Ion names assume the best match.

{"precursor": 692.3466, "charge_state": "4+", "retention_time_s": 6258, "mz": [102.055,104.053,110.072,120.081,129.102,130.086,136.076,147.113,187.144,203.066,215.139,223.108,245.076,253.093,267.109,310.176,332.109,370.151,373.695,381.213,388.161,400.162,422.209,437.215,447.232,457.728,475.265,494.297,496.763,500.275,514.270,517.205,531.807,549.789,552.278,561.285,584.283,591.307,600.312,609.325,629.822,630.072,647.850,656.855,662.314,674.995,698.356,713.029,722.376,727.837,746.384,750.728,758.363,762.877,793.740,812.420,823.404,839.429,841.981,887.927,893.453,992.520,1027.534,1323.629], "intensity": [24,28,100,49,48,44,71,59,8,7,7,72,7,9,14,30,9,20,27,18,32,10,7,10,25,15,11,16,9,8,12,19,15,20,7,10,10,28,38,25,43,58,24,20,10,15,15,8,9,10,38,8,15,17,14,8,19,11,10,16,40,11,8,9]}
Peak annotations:
- 110.072: imm H
- 223.108: a2
- 136.076: imm Y
- 147.113: y1
- 630.072: y22^4+ M+1
- 120.081: imm F
- 129.102: y1-H2O
- 130.086: y1-NH3
- 629.822: y22^4+
- 893.453: y7
- 600.312: b11^2+
- 746.384: y6
- 388.161: b3
- 310.176: y2
- 104.053: imm M
- 373.695: y6^2+
- 447.232: y7^2+
- 609.325: y5
- 647.850: b12-H2O^2+
- 102.055: imm E
- 549.789: b10^2+
- 370.151: b3-H2O
- 656.855: b12^2+
- 517.205: b4
- 823.404: b15^2+
- 381.213: y3
- 887.927: b16^2+
- 494.297: y4
- 457.728: b8^2+
- 758.363: b20^3+
- 267.109: int. HE
- 793.740: y21^3+
- 514.270: b9^2+
- 839.429: y22^3+
- 992.520: y8
- 400.162: int. FHD
- 662.314: y11^2+
- 437.215: int. HEIG
- 561.285: y9^2+
- 727.837: y12^2+
- 253.093: int. HD
- 496.763: y8^2+
- 332.109: int. SDE
- 1323.629: y11
- 722.376: b13^2+
- 187.144: int. TL-CO
- 1027.534: b9
- 713.029: y19^3+
- 750.728: y20^3+
- 245.076: int. DE
- 215.139: int. TL
- 422.209: b7^2+
- 552.278: y9-H2O^2+
- 203.066: int. SD
Top candidate: SYHEIGRAIATLMSDEVFHDIAYK
Match probability: 0.99
Precursor error: +3.2 ppm
Share of listed intensity explained: 90%
Bonds covered: 20 of 23
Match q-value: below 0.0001
From protein: Electrogenic sodium bicarbonate cotransporter 1 (Slc4a4, O88343)
Neutral mass: 2765.357 Da

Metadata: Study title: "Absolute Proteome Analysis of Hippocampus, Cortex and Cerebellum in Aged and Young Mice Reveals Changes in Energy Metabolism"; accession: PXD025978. Origin (species): Mus musculus. The sample: strain: C57BL/10J; extract: SDS lysate, MED FASP LysC and trypsin digest. Digestion was done with trypsin. Run on Q Exactive HF, fragmented with HCD.